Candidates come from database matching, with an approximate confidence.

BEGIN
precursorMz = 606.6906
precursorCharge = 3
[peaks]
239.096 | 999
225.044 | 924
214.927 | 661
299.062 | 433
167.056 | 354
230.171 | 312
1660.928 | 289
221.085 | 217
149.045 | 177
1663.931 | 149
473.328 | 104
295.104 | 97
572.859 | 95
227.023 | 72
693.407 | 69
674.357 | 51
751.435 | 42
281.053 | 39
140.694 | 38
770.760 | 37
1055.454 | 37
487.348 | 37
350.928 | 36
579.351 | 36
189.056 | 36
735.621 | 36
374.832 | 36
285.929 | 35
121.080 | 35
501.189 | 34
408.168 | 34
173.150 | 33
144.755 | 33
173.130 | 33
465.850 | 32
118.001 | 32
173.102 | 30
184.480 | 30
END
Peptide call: (+229.16)-SLEDAEK(+229.16)NPK(+229.16)
Match confidence: 90%
Other candidates: none found
Modifications: a TMT 6/10/11-plex tag on the N-terminus, a TMT 6/10/11-plex tag on K7 and a TMT 6/10/11-plex tag on K10
Formula: C71[13C]12H139N16[15N]3O25
Precursor mass error: -0.2 ppm
Share of listed intensity explained: 10%
Bonds covered: 3 of 9
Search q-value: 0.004
From protein: Intraflagellar transport protein 46 homolog (IFT46, Q9NQC8)
Position in protein: 168-177
Organism: Homo sapiens
Residues the ladder does not order: L2-D4, A5-N8, P9-K10
Labelled peaks: {"473.328": "y2", "572.859": "y6 2+", "751.435": "y9 2+", "674.357": "b4", "230.171": "cleaved tag"}

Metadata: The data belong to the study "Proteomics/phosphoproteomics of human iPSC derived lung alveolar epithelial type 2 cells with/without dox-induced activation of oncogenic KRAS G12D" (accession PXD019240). Biological source: Homo sapiens. Sample details: strain: iPSC line with NKX2-1 GFP and SFTPC tdTomato reporters; material: iPSC-derived alveolar epithelial type 2 cells; genotype: doxycycline-inducible KRAS G12D in AAVS1; extract: whole proteome; tmt mix: doxycycline vs vehicle. Enzymatic digestion was performed using trypsin. MS instrument: Q Exactive HF-X. Processing: isotope clusters collapsed and converted to charge 1; other peaks left as measured.